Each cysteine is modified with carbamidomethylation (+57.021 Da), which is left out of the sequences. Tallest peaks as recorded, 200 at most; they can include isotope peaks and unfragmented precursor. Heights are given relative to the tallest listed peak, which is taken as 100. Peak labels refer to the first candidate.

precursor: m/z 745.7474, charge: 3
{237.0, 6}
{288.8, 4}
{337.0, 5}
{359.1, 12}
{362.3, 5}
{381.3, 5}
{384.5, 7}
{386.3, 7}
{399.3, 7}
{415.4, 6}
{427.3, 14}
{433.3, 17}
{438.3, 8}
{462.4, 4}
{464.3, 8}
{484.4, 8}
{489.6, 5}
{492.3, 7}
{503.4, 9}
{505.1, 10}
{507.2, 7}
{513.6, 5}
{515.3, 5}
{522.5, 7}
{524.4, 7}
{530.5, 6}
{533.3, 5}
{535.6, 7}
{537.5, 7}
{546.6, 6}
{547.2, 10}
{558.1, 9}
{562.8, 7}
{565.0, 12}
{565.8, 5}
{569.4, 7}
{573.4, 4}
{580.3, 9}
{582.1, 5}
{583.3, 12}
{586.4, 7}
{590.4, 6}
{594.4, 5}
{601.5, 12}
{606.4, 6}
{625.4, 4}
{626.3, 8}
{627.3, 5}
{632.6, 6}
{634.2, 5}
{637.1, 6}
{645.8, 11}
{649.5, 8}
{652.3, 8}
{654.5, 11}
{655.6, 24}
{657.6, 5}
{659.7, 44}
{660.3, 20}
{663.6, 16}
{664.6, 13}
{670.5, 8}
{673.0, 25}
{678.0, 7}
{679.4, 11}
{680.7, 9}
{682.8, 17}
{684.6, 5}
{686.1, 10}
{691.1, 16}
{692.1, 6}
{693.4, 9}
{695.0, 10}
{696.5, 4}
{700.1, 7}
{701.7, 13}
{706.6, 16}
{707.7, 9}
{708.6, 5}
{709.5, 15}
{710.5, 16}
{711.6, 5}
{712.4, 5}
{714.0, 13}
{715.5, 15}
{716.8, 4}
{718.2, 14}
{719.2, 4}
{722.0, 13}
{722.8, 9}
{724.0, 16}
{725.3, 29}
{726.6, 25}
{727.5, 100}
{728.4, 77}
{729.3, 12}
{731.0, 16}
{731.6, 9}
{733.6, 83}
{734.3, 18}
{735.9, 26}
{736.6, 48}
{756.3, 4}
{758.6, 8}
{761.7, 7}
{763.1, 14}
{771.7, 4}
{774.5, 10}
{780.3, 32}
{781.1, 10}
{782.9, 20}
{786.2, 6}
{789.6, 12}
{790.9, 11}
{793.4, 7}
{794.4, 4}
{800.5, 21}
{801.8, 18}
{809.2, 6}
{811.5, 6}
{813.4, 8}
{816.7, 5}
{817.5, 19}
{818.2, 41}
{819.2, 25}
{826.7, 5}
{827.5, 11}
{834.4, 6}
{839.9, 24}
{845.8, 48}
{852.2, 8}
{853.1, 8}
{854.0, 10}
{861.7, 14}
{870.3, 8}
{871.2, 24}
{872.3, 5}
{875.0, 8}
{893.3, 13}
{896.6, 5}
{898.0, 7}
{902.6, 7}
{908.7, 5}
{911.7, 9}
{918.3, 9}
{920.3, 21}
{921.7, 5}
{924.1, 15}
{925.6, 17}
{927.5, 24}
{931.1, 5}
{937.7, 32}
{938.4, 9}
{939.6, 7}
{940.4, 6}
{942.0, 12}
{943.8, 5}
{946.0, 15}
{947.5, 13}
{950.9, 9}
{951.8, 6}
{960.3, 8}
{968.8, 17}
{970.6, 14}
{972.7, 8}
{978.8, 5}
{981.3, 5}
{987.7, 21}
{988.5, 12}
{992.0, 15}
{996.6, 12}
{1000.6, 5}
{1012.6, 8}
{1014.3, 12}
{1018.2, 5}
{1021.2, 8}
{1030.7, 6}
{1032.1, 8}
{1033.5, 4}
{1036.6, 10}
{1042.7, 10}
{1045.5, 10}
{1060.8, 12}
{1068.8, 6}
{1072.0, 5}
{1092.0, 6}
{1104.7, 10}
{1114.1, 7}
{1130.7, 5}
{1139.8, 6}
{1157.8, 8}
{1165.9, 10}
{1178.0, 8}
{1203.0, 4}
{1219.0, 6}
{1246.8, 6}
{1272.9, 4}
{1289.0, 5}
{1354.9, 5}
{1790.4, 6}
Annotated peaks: 845.8 y9 or b18^2, 659.7 y7, 818.2 y18^2, 780.3 b17-H2O^2, 937.7 b20^2, 782.9 y17^2, 968.8 y21^2, 433.3 y5, 893.3 b19-H2O^2, 1060.8 b11, 601.5 b6, 654.5 b7-H2O, 1104.7 y12, 1045.5 b23^2, 1042.7 b11-H2O, 680.7 y15^2, 758.6 y8, 1246.8 y14, 415.4 y5-H2O, 546.6 y6, 362.3 y4
First choice: AEVSTIAFGLAASTASVILAGGTK
Conf.: 90%
Elemental formula: C99H167N25O33; Monoisotopic mass: 2234.2158 Da; Mass error: +2.0 ppm; Intensity explained: 16%; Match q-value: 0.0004; Species: Selaginella moellendorffii; Residues the ladder does not order: A1-V3, S4-I6, F8-G9, S13-S16, G21-T23

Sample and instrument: The sample under study is from Selaginella moellendorffii. Conditions of this sample: run type: fraction series; material: green tissue; extract: native protein extract, size exclusion chromatography; fraction: SEC fraction 33. Cleaved with trypsin. The instrument in this experiment was Orbitrap Fusion Lumos. MS2 resolution: low (0.5 m/z tolerance).